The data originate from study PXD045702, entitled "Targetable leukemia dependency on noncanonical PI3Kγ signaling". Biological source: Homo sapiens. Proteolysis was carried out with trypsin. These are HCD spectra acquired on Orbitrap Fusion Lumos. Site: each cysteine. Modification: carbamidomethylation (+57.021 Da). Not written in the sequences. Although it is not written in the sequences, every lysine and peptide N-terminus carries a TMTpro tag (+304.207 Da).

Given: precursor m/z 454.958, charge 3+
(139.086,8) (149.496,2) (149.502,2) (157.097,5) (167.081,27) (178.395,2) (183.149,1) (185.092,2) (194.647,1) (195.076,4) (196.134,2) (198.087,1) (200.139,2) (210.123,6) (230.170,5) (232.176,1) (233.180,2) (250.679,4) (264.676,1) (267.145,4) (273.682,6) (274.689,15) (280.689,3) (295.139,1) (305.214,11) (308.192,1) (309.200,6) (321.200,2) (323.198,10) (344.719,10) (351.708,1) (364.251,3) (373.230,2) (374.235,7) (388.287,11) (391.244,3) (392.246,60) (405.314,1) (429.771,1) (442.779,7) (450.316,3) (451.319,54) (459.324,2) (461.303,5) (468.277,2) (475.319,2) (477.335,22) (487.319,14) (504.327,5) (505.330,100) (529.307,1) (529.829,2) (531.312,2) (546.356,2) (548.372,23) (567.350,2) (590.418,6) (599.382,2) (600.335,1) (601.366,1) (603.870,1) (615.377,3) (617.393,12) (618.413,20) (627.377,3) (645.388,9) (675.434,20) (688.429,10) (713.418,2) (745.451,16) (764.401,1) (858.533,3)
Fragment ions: 210.123 y3 2+ +LMR | 688.429 y5 +IR | 344.719 y5 2+ | 745.451 y6 +G | 373.230 y6 2+ | 858.533 y7 +L | 429.771 y7 2+ | 392.246 b1 +S | 505.330 b2 +L | 618.413 b3 +L | 675.434 b4 +G | 487.319 b2-H2O | 364.251 a1 | 477.335 a2 | 590.418 a3 | 305.214 tag ion
Candidate peptides:
- SLLGIRLMR, probability 95%
Formula: C54[13C]7H112N16[15N]2O14S; Explained intensity: 51%; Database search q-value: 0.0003; Protein: Isoform 2 of Ras-related protein Rab-15 (RAB15, P59190-2); Precursor neutral mass: 1361.852 Da